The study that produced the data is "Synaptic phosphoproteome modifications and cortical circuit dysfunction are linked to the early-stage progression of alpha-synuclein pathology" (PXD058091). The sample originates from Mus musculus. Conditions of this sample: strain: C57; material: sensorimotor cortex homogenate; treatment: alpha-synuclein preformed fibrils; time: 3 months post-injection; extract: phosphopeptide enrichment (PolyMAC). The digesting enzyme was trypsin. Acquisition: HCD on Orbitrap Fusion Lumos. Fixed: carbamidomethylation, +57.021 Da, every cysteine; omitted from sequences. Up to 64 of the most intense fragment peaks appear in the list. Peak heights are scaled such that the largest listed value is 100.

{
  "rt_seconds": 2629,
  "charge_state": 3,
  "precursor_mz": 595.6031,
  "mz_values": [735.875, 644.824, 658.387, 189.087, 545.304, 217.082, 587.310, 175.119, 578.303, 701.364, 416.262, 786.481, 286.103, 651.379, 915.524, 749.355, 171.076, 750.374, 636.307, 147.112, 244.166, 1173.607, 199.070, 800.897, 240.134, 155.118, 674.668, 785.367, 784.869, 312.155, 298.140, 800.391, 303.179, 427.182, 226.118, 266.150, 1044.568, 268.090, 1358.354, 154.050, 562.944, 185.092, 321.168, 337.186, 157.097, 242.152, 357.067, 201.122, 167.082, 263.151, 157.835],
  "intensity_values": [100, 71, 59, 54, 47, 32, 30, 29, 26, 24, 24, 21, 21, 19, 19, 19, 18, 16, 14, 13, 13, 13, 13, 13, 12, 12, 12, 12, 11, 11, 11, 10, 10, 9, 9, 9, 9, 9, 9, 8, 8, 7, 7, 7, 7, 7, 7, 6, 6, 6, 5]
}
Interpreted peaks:
175.119 → y1 +R
303.179 → y2 +Q
416.262 → y3 +L
545.304 → y4 +E
658.387 → y5 +L
786.481 → y6 +K
915.524 → y7 +E
1044.568 → y8 +E
1173.607 → y9 +E
587.310 → y9^2
644.824 → y10^2 +D
701.364 → y11^2 +L
784.869 → y12^2 +S[Phospho]
217.082 → b2 +SE
578.303 → y9-H2O^2
636.307 → y10-NH3^2
735.875 → y12-H3PO4^2
800.391 → y13-H3PO4^2
199.070 → b2-H2O
286.103 → b3-H3PO4
189.087 → a2
562.944 → parent-H3PO4^3
242.152 → internal LQ
785.367 → y12^2 M+1
800.897 → y13-H3PO4^2 M+1
Sequence: SES[Phospho]LDEEEKLELQR (0.99)
Modifications: phosphorylation on S3; Formula: C70H118N19O33P; Calculated monoisotopic mass: 1783.7877 Da; Precursor error: -0.1 ppm; Explained intensity: 72%; Bond coverage: 12 of 13; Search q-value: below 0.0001; Stretches of unproven order: S1-E2